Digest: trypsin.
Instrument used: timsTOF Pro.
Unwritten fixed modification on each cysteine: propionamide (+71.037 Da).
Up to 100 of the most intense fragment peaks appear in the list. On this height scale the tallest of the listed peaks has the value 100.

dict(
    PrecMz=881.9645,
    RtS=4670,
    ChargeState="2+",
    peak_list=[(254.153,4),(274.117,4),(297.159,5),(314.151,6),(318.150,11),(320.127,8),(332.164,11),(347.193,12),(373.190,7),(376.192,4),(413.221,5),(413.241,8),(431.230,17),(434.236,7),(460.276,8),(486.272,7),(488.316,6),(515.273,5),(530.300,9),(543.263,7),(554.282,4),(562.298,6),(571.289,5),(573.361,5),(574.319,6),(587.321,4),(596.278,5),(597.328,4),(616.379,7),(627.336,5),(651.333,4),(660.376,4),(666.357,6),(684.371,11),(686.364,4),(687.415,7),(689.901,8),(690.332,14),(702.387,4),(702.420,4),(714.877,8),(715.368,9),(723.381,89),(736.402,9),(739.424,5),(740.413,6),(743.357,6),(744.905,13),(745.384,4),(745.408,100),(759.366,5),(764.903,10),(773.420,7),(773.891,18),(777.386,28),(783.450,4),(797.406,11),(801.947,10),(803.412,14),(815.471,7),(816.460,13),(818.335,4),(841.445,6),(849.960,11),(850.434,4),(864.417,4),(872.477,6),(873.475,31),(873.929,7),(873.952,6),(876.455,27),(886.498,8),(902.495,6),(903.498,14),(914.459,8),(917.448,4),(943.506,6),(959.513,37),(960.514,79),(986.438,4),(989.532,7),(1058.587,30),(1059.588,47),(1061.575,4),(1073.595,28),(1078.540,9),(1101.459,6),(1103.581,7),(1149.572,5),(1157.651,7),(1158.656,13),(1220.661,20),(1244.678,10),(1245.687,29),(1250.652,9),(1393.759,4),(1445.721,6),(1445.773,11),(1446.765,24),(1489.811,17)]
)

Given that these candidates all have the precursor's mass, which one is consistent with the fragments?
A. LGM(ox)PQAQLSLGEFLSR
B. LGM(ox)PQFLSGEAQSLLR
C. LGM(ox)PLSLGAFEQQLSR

B = LGM(ox)PQFLSGEAQSLLR.

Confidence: confident, 99%
Annotated peaks: {"y4": 488.316, "y5": 616.379, "y6": 687.415, "y7": 816.460, "y8": 873.475, "y9": 960.514, "y10": 1073.595, "y11": 1220.661, "y13": 1445.773, "y13 2+": 723.381, "b3": 318.150, "b5": 543.263, "b6": 690.332, "b7": 803.412, "y12-NH3 2+": 666.357, "y13-NH3 2+": 714.877, "precursor-CH4SO 2+": 849.960, "int(PQF)": 373.190, "int(PQFL)": 486.272}
Probably co-isolated: SMTPAQADLEFLENAK, charge 2, m/z 882.93; its peaks: b3 320.127, y5 574.319, y7 850.434, y9 1078.540, y10 1149.572, y13 1445.721